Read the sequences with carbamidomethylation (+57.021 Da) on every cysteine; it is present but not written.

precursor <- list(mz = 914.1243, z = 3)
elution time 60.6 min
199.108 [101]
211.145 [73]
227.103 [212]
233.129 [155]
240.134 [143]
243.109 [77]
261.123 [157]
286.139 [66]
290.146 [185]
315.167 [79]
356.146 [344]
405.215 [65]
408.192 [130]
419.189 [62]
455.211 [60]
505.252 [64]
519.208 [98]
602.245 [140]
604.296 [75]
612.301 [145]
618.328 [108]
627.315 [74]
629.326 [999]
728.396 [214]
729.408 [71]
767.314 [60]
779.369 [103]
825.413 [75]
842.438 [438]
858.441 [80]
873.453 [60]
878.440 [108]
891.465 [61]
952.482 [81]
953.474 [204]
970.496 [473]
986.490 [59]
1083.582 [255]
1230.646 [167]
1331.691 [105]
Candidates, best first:
* EKP(+15.99)YFPIPEEYTFIQNVPLEDR (0.20)
* EKPYFP(+15.99)IPEEYTFIQNVPLEDR (0.20)
The peaks do not settle the modification site.
Peak labels, assuming the first: y(5) = 629.326; y(8) = 970.496; y(7) = 842.438; int PEE = 356.146; y(9) = 1083.582; y(6) = 728.396; int PE = 227.103; y(8)-NH3 = 953.474; y(2) = 290.146; y(10) = 1230.646; y(5)-NH3 = 612.301; b(2)-H2O = 240.134; int YFP = 408.192; y(11) = 1331.691; int PE-CO = 199.108; int PEEY = 519.208; y(8)-H2O = 952.482; y(5)++ = 315.167; int QN = 243.109; y(7)-NH3 = 825.413; int PI = 211.145; int KP(+15.99)Y = 405.215; y(3) = 419.189; b(7) = 891.465; b(7)-H2O = 873.453; int PLED = 455.211

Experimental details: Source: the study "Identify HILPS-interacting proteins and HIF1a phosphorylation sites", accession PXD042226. The specimen is from Homo sapiens. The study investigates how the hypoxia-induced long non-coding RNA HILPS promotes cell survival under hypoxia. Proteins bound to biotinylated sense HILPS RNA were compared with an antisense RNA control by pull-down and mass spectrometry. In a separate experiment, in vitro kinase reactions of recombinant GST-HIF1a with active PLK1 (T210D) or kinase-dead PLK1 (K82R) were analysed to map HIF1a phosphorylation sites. The sample: material: in vitro kinase reaction (recombinant GST-HIF1a); treatment: kinase: PLK1 T210D (active). For digestion, trypsin was used. MS instrument: Q Exactive | fragmentation: HCD.